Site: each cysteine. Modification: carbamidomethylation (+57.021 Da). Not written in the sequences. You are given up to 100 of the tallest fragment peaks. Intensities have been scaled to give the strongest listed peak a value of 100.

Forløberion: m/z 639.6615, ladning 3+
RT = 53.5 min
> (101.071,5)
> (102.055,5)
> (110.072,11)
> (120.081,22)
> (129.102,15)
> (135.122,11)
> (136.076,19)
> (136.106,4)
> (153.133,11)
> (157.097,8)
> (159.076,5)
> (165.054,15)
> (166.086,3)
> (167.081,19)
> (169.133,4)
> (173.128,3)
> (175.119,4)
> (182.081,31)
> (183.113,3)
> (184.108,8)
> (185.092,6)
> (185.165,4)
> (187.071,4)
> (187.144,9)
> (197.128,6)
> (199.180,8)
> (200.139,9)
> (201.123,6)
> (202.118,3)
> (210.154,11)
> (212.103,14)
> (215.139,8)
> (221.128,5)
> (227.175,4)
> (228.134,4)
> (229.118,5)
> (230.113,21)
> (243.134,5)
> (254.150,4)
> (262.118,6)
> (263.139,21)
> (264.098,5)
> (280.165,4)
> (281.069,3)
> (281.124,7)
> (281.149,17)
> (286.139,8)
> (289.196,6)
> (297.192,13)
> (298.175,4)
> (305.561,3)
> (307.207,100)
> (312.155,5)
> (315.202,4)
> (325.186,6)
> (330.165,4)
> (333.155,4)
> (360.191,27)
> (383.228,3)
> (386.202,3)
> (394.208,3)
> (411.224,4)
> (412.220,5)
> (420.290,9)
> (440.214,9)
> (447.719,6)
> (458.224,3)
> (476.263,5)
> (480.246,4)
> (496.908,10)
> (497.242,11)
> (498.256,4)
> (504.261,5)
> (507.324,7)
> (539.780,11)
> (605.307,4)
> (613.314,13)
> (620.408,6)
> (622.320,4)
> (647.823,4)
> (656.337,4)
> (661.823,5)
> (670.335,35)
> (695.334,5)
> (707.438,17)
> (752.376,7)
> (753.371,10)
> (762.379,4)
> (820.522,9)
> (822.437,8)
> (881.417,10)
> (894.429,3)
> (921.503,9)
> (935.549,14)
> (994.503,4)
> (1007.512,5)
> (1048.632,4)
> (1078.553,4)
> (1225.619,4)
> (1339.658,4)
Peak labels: 670.34 is b12++; 182.08 is y1; 120.08 is F immonium; 263.14 is y2-H2O; 136.08 is Y immonium; 281.15 is y2; 613.31 is b11++; 539.78 is b10++; 110.07 is H immonium; 753.37 is b14-H2O++; 185.09 is b4-NH3++; 447.72 is b8++; 159.08 is a2; 102.06 is E immonium; 1007.51 is b9; 412.22 is internal NPSL; 661.82 is b12-NH3++; 504.26 is b9++; 1339.66 is b12; 1078.55 is b10; 298.18 is internal PSL; 1225.62 is b11; 187.07 is b2; 333.16 is internal AFN; 762.38 is b14++; 280.17 is internal PSL-H2O; 894.43 is b8; 386.20 is b4
Putative peptide: ADKAELEHIAFNPSLVY
P(correct): 99%
Modifications: none
Chemical formula: C88H133N21O27
Precursor mass error: -2.8 ppm
Bonds covered: 10 of 16
Source protein: Collagen alpha-3(VI) chain (Col6a3, E9PWQ3)
Taxon: Mus musculus
Observed mass: 1915.963 Da
Residues the ladder does not order: A1-D2, K3-A4, E5-H8, P13-S14

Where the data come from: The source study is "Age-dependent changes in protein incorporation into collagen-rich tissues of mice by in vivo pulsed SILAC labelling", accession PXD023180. Species sampled: Mus musculus. The sample: treatment: pulsed SILAC heavy lysine diet. Digest: trypsin. Fragmentation used: HCD.